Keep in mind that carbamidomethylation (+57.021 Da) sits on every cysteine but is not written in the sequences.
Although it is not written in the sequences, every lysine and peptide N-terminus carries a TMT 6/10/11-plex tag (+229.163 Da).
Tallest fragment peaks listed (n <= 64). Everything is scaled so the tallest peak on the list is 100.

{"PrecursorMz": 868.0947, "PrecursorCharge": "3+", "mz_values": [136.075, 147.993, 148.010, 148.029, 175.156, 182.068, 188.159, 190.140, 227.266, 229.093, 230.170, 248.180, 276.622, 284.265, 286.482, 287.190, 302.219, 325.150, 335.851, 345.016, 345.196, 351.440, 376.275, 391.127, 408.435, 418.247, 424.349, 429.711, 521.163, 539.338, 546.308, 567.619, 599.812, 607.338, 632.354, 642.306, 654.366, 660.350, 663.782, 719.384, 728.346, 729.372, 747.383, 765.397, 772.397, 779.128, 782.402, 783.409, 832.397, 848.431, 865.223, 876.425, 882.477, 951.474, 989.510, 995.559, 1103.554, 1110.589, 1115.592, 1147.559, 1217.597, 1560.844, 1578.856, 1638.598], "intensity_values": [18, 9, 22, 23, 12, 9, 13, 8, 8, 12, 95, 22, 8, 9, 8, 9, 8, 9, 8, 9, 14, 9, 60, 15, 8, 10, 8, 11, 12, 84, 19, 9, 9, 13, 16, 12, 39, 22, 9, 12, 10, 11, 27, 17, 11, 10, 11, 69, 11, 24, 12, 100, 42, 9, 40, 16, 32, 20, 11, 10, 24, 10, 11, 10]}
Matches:
- TSQNSELNNM(+15.99)QDLVEDYK, probability 99%
Modifications: oxidation on M10; Molecular formula: C103[13C]8H178N26[15N]2O41S; Monoisotopic mass: 2601.2634 Da; Backbone bonds with an ion: 15 of 17; Source protein: Keratin, type II cytoskeletal 2 epidermal (KRT2, P35908); Protein's organism: Homo sapiens; Precursor neutral mass: 2601.262 Da; Order not fixed by the main ion series: T1-S2, M10-Q11
Peak identities:
* 376.28 = y1
* 539.34 = y2
* 654.37 = y3
* 783.41 = y4
* 882.48 = y5
* 995.56 = y6
* 1110.59 = y7
* 418.25 = b2
* 546.31 = b3
* 660.35 = b4
* 747.38 = b5
* 876.43 = b6
* 989.51 = b7
* 1103.55 = b8
* 1217.60 = b9
* 765.40 = y4-H2O
* 729.37 = b5-H2O
* 632.35 = a4
* 719.38 = a5
* 848.43 = a6
* 229.09 = internal-NN
* 391.13 = internal-M(+15.99)QD
* 136.08 = immonium Y
* 230.17 = intact tag

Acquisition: The sample comes from Mus musculus. Sample conditions: strain: C57BL/6J; genotype: wild type. Proteins were cut into peptides with trypsin. What were the spectra measured on? Orbitrap Fusion Lumos.